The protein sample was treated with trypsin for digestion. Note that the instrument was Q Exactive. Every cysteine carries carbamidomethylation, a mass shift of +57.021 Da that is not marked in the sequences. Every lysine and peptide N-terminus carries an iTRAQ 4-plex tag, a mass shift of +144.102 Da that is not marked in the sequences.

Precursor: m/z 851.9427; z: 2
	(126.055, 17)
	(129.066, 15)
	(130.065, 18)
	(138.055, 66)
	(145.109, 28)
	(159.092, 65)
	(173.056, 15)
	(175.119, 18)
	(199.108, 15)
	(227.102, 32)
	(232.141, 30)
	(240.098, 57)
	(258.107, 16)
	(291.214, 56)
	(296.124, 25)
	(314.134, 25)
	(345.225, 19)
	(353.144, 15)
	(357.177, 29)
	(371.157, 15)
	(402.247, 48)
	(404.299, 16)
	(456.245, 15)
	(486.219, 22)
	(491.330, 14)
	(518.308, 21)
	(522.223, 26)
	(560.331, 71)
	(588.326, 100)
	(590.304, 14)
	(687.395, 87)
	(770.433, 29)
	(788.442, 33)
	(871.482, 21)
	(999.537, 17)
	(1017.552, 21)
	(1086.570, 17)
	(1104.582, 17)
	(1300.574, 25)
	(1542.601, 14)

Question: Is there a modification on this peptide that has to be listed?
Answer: No, there is none to report.

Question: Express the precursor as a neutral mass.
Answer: 1701.871 Da. Working: subtract the proton mass 1.00728 from the m/z, then multiply by 2.

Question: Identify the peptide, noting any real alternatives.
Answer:
1. SIGWVTTQSPESGIP: 99%

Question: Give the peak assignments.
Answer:
cleaved tag	145.109
W immonium	159.092
PE-CO internal	199.108
PE internal	227.102
b1	232.141
SPE-H2O internal	296.124
SPE internal	314.134
b2	345.225
PESG internal	371.157
b3	402.247
a4	560.331
b4	588.326
b5	687.395
b6-H2O	770.433
b6	788.442
b7-H2O	871.482
b8-H2O	999.537
b8	1017.552
b9-H2O	1086.570
b9	1104.582

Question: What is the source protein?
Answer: Isoform 1 of Glycerol kinase (Gk, Q64516-1), residues 510 to 524 (other genes whose proteins hold it: 2).